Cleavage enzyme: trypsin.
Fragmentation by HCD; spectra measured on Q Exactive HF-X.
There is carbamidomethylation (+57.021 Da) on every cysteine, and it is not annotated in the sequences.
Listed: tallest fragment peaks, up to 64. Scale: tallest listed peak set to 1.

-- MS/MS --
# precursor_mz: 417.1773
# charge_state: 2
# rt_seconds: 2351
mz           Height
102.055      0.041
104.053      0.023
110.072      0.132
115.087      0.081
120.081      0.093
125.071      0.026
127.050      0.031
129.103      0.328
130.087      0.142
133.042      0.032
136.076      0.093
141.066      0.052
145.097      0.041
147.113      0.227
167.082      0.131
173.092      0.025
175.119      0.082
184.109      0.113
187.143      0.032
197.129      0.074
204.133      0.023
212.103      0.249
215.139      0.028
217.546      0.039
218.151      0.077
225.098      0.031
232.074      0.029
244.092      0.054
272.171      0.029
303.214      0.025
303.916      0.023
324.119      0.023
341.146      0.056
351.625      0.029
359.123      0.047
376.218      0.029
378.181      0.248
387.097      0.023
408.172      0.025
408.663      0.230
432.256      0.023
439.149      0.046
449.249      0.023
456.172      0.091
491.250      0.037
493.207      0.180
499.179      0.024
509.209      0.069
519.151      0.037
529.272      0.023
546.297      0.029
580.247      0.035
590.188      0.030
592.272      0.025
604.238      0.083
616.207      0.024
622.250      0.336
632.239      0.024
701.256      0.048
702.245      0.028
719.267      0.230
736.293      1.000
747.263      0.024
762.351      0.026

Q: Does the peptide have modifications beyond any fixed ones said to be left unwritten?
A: No reportable modification.

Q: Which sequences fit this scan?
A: {"PNEDCAK": "99%"}

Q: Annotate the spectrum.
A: 147.113 = y1; 218.151 = y2; 378.181 = y3; 493.207 = y4; 622.250 = y5; 736.293 = y6; 212.103 = b2; 341.146 = b3; 456.172 = b4; 616.207 = b5; 129.103 = y1-H2O; 130.087 = y1-NH3; 604.238 = y5-H2O; 719.267 = y6-NH3; 324.119 = b3-NH3; 439.149 = b4-NH3; 184.109 = a2; 408.172 = precursor-H2O^2; 408.663 = precursor-NH3^2; 232.074 = CA internal; 244.092 = NE internal; 519.151 = NEDC internal; 102.055 = imm(E); 133.042 = imm(C(cam))

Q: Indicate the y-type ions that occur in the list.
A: y1, y2, y3, y4, y5 and y6.